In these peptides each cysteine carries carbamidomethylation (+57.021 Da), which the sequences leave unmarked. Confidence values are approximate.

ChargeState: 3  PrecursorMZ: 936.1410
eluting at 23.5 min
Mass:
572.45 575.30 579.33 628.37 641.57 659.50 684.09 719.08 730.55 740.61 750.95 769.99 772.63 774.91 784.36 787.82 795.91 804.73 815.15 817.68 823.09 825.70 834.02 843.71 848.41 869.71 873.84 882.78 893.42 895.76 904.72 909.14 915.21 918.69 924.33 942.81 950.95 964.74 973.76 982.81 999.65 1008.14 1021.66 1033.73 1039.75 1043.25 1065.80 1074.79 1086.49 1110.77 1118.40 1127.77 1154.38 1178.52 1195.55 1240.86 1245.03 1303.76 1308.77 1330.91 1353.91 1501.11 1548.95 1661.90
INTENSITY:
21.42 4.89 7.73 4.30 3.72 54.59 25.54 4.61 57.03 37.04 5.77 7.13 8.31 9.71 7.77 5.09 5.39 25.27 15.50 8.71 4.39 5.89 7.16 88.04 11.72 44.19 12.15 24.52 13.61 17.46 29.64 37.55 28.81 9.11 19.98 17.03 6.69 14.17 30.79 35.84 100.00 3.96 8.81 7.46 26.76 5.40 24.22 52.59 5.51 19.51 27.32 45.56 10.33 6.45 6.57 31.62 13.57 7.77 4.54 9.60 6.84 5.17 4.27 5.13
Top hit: EAPSDM[+15.9949]QCKDKFLLQGVIASPGVTAK - 99%
PTMs: oxidation on M6 | Chemical formula: C121H200N32O40S2 | Theoretical neutral mass: 2805.4041 Da | Precursor error: -1.0 ppm | Bonds covered: 16 of 25 | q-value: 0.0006 | Measured neutral mass: 2805.401 Da
Fragment assignments: 999.65 (y11+); 843.71 (y9+); 730.55 (y8+); 659.50 (y7+); 1074.79 (b19++); 1127.77 (y12+); 869.71 (y24+++); 982.81 (b17++); 1240.86 (y13+); 973.76 (b17-H2O++); 904.72 (b15++); 1118.40 (b20++); 1065.80 (b19-H2O++); 572.45 (y6+); 924.33 (b16-H2O++); 1110.77 (y12-NH3+); 895.76 (b15-H2O++); 942.81 (y10+); 815.15 (y16++); 893.42 (y25+++); 1245.03 (b23++); 1154.38 (y21++); 774.91 (b13-H2O++); 1330.91 (b25++); 1303.76 (y24++); 769.99 (y21+++); 1353.91 (y14+); 1178.52 (b10+); 825.70 (y9-H2O+); 750.95 (y15++); 1501.11 (y15+); 1661.90 (b14-H2O+); 641.57 (y7-H2O+)

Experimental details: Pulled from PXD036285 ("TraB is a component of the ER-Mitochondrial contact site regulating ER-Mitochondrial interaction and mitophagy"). Sample species: Arabidopsis thaliana. The digesting enzyme was trypsin. The mass spectrometer used for acquisition was LTQ Orbitrap Velos. MS2 resolution: low (0.5 m/z tolerance).